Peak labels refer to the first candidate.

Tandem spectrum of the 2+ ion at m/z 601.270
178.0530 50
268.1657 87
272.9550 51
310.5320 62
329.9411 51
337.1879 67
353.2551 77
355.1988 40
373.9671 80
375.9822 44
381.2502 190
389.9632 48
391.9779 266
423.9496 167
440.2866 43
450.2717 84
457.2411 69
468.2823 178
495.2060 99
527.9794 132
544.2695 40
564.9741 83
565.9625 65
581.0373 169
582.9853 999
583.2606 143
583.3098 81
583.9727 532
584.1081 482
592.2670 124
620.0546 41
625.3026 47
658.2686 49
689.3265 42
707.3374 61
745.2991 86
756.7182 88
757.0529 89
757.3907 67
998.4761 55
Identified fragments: 495.2060 -> y5, 658.2686 -> y6 +Y, 745.2991 -> y7 +S, 457.2411 -> b6, 544.2695 -> b7 +S, 707.3374 -> b8 +Y, 689.3265 -> b8-H2O, 592.2670 -> prec-H2O^2
Top candidate: TGGLGASYSTSSN 80%
Precursor neutral mass: 1200.525 Da

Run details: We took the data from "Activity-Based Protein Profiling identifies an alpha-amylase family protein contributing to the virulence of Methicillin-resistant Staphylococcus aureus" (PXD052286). Sample organism: Staphylococcus aureus. The protein sample was treated with trypsin for digestion. Instrument and fragmentation method: LTQ Orbitrap, CID.